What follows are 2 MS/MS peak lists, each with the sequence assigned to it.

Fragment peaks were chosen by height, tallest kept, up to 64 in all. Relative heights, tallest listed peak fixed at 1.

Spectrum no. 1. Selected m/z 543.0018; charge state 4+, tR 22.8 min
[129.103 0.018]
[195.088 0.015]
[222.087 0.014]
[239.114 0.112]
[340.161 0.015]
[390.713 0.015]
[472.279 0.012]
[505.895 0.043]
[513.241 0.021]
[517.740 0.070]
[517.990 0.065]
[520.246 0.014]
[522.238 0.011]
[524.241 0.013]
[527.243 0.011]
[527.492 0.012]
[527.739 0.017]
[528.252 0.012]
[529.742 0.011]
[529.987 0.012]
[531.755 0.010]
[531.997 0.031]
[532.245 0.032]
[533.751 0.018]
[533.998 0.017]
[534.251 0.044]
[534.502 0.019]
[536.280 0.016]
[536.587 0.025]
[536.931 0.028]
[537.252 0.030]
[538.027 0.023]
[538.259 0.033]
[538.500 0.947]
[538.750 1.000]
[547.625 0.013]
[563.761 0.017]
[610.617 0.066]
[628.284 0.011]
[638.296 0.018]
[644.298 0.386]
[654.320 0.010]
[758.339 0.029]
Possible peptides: {"THTGEKPYEC(+57.02)GEC(+57.02)GKLFR": "90%"}
Intensity explained: 84%; Neutral mass: 2167.978 Da; Order not fixed by the main ion series: G4-K6, P7-Y8, C10-E12, C13-R18
Marked peaks:
precursor-NH3⁴⁺ 538.750
precursor-H2O⁴⁺ 538.500
y16³⁺ 644.298
b2 239.114
y17⁴⁺ 517.740
y15³⁺ 610.617
y17⁴⁺ 13C 517.990
y12³⁺ 505.895
y12²⁺ 758.339
b9-H2O²⁺ 513.241
y9²⁺ 563.761
y6²⁺ 390.713
b3 340.161
b9²⁺ 522.238
y10²⁺ 628.284
b6 654.320

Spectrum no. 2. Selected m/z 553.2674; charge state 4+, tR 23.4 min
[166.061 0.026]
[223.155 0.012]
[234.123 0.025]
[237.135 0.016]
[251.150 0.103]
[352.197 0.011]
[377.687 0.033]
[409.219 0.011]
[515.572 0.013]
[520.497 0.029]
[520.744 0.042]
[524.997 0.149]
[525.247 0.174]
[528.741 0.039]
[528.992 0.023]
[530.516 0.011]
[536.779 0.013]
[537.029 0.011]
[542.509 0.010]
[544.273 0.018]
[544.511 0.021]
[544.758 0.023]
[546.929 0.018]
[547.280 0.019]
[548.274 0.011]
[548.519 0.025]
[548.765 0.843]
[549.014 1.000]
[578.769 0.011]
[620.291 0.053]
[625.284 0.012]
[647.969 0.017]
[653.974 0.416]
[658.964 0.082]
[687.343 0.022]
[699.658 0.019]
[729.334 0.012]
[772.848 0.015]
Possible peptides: {"IHTGEKPYQC(+57.02)IEC(+57.02)GKSFR": "90%"}
Intensity explained: 85%; Neutral mass: 2209.040 Da; Order not fixed by the main ion series: E5-K6, P7-Q9, C10-E12, C13-R18
Marked peaks:
precursor-NH3⁴⁺ 549.014
precursor-H2O⁴⁺ 548.765
y16³⁺ 653.974
y17⁴⁺ 13C 525.247
y17⁴⁺ 524.997
b2 251.150
y15³⁺ 620.291
y6²⁺ 377.687
y17³⁺ 699.658
y12²⁺ 772.848
y12³⁺ 515.572
a2 223.155
y9²⁺ 578.769
b3 352.197
b4 409.219

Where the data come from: Sample details: run type: standard. For these spectra the fragmentation method was HCD. Source: synthetic peptides.